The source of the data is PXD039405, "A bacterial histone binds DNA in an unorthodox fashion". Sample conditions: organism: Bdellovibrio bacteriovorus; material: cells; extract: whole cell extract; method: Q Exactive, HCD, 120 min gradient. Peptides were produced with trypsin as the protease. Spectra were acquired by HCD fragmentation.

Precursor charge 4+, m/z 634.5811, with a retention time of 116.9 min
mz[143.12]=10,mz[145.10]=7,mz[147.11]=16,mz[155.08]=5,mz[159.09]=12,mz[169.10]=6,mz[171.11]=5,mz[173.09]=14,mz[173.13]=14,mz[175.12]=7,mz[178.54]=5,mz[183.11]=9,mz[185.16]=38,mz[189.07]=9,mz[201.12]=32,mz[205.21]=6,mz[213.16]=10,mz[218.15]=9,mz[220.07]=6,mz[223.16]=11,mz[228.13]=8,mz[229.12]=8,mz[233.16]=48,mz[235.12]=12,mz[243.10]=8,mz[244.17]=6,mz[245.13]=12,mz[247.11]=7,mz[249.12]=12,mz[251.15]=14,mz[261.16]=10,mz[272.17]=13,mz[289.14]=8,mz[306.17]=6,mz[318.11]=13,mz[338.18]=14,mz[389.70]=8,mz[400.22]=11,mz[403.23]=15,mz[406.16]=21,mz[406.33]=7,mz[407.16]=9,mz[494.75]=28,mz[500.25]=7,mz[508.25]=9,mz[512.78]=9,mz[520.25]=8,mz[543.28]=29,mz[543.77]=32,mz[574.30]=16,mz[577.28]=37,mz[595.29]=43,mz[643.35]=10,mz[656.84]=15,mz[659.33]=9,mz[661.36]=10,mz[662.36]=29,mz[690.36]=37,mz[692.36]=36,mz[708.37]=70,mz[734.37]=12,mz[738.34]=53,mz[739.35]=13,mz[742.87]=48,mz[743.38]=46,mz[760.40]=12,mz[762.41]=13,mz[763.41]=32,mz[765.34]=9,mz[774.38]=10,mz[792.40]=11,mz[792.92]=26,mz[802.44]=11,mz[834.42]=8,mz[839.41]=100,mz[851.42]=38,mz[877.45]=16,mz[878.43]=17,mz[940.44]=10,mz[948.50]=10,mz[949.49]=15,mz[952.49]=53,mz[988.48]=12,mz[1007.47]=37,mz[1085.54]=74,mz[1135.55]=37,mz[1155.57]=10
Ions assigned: 147.11 is y1 +K | 218.15 is y2 +A | 145.10 is y3^2 +A | 403.23 is y4 +N | 738.34 is y7 +GYD | 851.42 is y8 +I | 988.48 is y9 +H | 494.75 is y9^2 | 1085.54 is y10 +P | 543.28 is y10^2 | 656.84 is y12^2 +LN | 692.36 is y13^2 +A | 742.87 is y14^2 +T | 792.40 is y15^2 +V | 251.15 is b2 +HL | 508.25 is b4 +EQ | 595.29 is b5 +S | 708.37 is b6 +L | 839.41 is b7 +M | 952.49 is b8 +L | 201.12 is y2-NH3 | 500.25 is y5-H2O | 734.37 is y14-NH3^2 | 577.28 is b5-H2O | 289.14 is b5-H2O^2 | 690.36 is b6-H2O | 834.42 is b15-NH3^2 | 223.16 is a2 | 143.12 is IG-CO internal | 155.08 is TA-H2O internal | 171.11 is IG internal | 173.09 is TA internal | 185.16 is LV-CO internal | 213.16 is LV internal | 228.13 is LN internal | 235.12 is PH internal | 245.13 is LM internal | 400.22 is TALN internal | 543.77 is y10^2 isotope
Possible identities:
#1 HLEQSLMLVTALNPHIGYDNAAK (almost certain, 99%)
Modifications: none; Chemical formula: C112H179N31O34S; Share of listed intensity explained: 59%; Bonds covered: 17 of 22; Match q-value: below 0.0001; Neutral mass: 2534.295 Da; Stretches of unproven order: H1-L2, E3-Q4, L12-N13, G17-D19